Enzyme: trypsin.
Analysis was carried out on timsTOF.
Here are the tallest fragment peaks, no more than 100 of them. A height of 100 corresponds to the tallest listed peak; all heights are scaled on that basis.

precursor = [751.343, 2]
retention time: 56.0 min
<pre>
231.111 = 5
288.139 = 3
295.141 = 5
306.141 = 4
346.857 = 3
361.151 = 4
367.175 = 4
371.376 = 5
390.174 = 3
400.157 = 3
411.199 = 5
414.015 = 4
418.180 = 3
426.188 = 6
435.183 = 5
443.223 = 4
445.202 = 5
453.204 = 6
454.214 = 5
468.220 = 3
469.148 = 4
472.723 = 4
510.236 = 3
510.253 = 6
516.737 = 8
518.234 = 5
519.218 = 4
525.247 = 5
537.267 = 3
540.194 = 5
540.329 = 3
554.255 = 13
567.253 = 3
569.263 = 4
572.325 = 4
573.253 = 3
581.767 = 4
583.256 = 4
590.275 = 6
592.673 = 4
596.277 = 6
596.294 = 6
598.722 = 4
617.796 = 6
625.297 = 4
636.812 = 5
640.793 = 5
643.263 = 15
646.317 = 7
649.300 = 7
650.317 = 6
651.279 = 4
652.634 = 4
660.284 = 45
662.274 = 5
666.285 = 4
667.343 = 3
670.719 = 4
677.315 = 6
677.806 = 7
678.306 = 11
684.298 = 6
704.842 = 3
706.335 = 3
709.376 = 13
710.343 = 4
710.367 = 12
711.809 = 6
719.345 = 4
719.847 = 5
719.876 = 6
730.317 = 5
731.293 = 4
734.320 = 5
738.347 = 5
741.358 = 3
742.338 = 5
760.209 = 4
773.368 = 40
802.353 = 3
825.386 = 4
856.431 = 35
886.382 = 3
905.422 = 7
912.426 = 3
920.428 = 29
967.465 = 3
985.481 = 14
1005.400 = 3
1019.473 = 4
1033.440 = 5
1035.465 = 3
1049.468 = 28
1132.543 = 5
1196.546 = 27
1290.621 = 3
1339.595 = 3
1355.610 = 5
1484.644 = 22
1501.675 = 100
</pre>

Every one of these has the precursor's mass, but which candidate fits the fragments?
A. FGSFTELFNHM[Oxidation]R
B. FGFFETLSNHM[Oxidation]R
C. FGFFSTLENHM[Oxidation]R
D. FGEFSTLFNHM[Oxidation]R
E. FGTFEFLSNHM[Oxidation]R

E
For the b and y ions, the match counts are 3 for A, 5 for B, 3 for C, 3 for D and 10 for E.

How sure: 99%
Fragment matches:
ion	m/z
b3-H2O	288.139
b3	306.141
int(GTFE)	435.183
b4	453.204
y8-NH3++	516.737
y8++	525.247
int(FEFL)	537.267
y4	573.253
b10-H2O++	581.767
y9-NH3++	590.275
y10-NH3++	640.793
y5-NH3	643.263
y10++	649.300
y5	660.284
y11++	677.806
precursor-CH4SO++	719.345
precursor-CH4SO++ isotope	719.847
precursor-H2O++	742.338
y6	773.368
y7-CH4SO	856.431
y7	920.428
y8-CH4SO	985.481
y8	1049.468
y9-CH4SO	1132.543
y9	1196.546
y11-CH4SO	1290.621
precursor	1501.675